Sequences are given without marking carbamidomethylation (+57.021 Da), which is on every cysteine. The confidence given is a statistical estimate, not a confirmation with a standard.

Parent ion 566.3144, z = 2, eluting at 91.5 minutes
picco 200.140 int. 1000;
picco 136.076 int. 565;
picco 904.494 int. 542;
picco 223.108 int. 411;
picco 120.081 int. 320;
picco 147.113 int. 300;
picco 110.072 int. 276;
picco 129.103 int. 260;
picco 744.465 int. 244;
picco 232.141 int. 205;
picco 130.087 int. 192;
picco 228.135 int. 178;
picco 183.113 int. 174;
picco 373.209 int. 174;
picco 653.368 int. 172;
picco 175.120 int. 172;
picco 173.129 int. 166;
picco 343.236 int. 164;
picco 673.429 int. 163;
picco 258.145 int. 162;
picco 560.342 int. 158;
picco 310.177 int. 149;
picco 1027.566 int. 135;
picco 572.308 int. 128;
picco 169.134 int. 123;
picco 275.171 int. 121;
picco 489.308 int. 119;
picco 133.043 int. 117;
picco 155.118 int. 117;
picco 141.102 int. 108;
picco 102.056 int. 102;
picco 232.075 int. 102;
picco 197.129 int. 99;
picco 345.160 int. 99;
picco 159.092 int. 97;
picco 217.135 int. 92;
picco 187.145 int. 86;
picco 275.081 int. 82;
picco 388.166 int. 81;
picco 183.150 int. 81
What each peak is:
147.113: y1 +K
275.171: y2 +Q
489.308: y4 +TI
560.342: y5 +A
673.429: y6 +L
744.465: y7 +A
904.494: y8 +C
228.135: b2 +NI
388.166: b3 +C
129.103: y1-H2O
130.087: y1-NH3
258.145: y2-NH3
200.140: a2
232.075: int CA
345.160: int ICA
133.043: Imm-C(cam)
Candidates:
#1 NICALATIQK 99%
Calculated monoisotopic mass: 1130.6118 Da; Matched intensity: 48%; Bonds covered: 7 of 9; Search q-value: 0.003; Observed mass: 1130.614 Da

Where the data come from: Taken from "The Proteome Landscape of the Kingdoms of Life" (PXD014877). Sample conditions: organism: Gallus gallus; fraction: high-pH fraction 7. Enzyme: trypsin. The instrument in this experiment was Q Exactive; ions were fragmented by HCD.